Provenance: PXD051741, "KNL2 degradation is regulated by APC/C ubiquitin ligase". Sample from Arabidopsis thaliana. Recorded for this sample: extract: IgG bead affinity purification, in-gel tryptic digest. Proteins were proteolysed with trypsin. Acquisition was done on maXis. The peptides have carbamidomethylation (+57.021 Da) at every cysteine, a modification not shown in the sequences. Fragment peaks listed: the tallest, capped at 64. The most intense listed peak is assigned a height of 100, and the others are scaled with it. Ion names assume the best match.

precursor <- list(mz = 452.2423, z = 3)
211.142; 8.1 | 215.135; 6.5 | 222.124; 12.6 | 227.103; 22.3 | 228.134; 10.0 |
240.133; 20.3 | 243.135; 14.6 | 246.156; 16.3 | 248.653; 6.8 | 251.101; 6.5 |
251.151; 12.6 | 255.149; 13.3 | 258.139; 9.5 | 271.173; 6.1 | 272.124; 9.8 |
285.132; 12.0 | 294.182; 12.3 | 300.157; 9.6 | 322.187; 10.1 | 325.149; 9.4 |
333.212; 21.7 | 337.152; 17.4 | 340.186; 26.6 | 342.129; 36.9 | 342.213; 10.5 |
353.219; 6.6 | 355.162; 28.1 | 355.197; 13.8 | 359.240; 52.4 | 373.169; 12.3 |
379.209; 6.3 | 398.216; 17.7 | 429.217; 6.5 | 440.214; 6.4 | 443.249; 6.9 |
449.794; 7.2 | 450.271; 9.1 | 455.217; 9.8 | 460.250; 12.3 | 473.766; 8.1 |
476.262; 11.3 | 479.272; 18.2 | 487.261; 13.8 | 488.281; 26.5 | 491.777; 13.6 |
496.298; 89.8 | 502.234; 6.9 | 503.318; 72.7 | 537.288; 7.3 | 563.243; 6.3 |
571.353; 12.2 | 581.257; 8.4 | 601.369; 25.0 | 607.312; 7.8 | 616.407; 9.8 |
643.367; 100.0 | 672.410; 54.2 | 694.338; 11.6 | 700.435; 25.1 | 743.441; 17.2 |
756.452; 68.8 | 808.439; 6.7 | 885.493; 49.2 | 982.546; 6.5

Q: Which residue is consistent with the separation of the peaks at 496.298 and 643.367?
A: The distance between the peaks is 147.069, which fits the residue mass of phenylalanine (F), 147.068.

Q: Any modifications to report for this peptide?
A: No modifications to list.

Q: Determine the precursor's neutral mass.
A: That works out to 1353.705 Da: (m/z − 1.00728) × 3.

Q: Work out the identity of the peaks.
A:
246.156: y2 +AR
359.240: y3 +L
496.298: y4 +H
248.653: y4^2+
643.367: y5 +F
322.187: y5^2+
756.452: y6 +L
885.493: y7 +E
443.249: y7^2+
982.546: y8 +P
491.777: y8^2+
373.169: b3 +EKD
342.213: y3-NH3
479.272: y4-NH3
240.133: b2-H2O
355.162: b3-H2O
227.103: b4-NH3^2+
581.257: b5-H2O
694.338: b6-H2O
243.135: internal EL
251.151: internal HL
285.132: internal FH
340.186: internal PEL
342.129: internal DPE
398.216: internal LFH

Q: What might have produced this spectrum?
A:
  EKDPELFHLAR, firm

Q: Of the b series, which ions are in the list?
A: b3.

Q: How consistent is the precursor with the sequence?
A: m/z (calc) = 452.2420; error = +0.7 ppm.

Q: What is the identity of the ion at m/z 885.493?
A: At m/z 885.493: y7, corresponding to the last 7 residues (ELFHLAR), charge 1+.